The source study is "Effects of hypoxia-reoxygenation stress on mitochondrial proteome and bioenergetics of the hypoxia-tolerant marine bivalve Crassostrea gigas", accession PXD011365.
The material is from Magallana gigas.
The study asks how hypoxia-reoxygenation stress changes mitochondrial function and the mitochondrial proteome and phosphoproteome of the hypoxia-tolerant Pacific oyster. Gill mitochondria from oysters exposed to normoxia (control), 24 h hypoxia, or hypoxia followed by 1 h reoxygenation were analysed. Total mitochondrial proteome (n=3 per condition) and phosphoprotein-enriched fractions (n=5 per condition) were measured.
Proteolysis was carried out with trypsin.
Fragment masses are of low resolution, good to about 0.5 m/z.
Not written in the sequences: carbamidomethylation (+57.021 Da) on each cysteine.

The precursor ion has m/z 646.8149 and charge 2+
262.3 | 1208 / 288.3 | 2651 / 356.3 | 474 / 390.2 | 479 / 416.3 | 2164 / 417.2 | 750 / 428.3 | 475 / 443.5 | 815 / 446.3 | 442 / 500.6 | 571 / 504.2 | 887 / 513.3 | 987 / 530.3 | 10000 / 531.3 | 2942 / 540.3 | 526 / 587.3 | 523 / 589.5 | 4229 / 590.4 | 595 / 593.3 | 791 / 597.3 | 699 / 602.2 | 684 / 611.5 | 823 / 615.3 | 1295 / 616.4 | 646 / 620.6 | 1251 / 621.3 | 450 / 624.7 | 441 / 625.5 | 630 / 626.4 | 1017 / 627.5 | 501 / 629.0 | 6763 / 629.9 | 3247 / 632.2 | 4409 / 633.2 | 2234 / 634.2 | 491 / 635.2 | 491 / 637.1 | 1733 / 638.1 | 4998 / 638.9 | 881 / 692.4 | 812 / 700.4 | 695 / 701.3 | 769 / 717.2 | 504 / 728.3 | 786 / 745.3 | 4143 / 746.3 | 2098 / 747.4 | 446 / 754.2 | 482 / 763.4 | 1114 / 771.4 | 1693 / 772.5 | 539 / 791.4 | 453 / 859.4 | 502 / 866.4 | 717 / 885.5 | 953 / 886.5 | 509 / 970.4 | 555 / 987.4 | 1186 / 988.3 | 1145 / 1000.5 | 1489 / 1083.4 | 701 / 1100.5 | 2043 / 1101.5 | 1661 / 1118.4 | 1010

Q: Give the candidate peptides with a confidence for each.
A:
1. EYDNQINQIR (99%)

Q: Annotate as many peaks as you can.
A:
288.3: y2
390.2: b3-H2O
416.3: y3
417.2: y3 isotope
443.5: y7^2+
504.2: b4-H2O
513.3: y4-NH3
530.3: y4
531.3: y4 isotope
626.4: y5-NH3
627.5: y5-NH3 isotope
632.2: b5-H2O
638.1: precursor-H2O^2+
745.3: b6-H2O
763.4: b6
771.4: y6
772.5: y6 isotope
859.4: b7-H2O
885.5: y7
886.5: y7 isotope
987.4: b8-H2O
1000.5: y8
1100.5: b9-H2O
1118.4: b9

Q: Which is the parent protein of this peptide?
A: Non-neuronal cytoplasmic intermediate filament protein (CGI_10010873, K1PBC0), residues 290 to 299 (other genes whose proteins hold it: 7).

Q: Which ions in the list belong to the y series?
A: y2, y3, y4, y6, y7 and y8.